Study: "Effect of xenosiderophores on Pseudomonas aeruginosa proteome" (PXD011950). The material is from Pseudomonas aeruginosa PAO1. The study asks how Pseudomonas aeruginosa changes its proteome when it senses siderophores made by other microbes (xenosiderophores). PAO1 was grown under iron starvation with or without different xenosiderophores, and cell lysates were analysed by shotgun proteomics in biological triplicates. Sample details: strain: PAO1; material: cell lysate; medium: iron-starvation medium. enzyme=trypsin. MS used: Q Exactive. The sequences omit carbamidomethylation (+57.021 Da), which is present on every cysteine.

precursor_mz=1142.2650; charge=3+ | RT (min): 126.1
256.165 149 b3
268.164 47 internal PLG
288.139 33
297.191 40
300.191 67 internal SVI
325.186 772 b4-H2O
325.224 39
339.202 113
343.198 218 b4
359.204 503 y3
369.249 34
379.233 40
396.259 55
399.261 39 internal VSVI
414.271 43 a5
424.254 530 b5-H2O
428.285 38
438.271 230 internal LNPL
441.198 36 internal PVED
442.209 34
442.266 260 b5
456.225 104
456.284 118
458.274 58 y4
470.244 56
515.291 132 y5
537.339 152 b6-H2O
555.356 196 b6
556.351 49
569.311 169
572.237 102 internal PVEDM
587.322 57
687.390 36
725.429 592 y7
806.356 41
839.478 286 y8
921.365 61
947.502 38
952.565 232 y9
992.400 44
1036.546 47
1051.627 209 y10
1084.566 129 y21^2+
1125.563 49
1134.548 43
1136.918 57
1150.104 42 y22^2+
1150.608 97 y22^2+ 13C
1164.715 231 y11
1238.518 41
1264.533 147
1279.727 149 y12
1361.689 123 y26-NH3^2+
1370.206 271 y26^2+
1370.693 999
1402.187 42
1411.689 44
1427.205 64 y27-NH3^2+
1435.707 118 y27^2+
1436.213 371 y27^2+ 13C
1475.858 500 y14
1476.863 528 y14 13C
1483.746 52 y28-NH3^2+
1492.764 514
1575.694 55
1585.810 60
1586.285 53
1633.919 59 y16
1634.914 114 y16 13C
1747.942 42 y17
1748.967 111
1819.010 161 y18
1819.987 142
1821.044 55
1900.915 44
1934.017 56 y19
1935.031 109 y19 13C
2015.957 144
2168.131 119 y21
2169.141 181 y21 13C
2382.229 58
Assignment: GVVSVIMPVEDMPHDANGTPVDIVLNPLGVPSR
ID confidence: 90%
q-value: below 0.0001 | Source protein: DNA-directed RNA polymerase subunit beta (rpoB, Q51561) | Position in protein: 1091-1123 | Organism: Pseudomonas aeruginosa